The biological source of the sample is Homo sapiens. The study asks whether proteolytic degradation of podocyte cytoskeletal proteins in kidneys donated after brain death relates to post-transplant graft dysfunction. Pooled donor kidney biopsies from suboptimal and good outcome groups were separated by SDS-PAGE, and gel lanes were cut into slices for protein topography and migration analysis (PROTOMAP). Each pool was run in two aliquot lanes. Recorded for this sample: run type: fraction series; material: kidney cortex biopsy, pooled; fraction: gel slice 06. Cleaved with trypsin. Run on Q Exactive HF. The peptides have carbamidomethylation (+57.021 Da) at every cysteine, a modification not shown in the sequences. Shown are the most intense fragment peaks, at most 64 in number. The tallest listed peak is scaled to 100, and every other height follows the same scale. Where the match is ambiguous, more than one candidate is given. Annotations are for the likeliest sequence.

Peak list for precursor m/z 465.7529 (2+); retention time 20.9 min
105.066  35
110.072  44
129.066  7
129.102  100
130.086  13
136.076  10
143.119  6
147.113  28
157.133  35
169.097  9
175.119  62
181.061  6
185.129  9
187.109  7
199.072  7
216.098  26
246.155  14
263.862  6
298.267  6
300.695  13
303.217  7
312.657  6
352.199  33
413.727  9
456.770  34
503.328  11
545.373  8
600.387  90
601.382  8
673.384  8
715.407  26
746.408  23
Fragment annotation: y1 at 175.12; b2-NH3 at 199.07; b2 at 216.10; y5++ at 300.70; y2 at 303.22; y7-NH3++ at 413.73; y4 at 503.33; y5 at 600.39; y6 at 715.41
Top candidate: SQDPSLKR (confidence 0.99)
Modified residues: none
Molecular formula: C38H67N13O14
Calculated mass: 929.4930 Da
Cleavages seen: 5 of 7
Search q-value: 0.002
Taxon: Homo sapiens
Measured neutral mass: 929.491 Da
Order not shown by the fragments: S1-Q2, S5-L6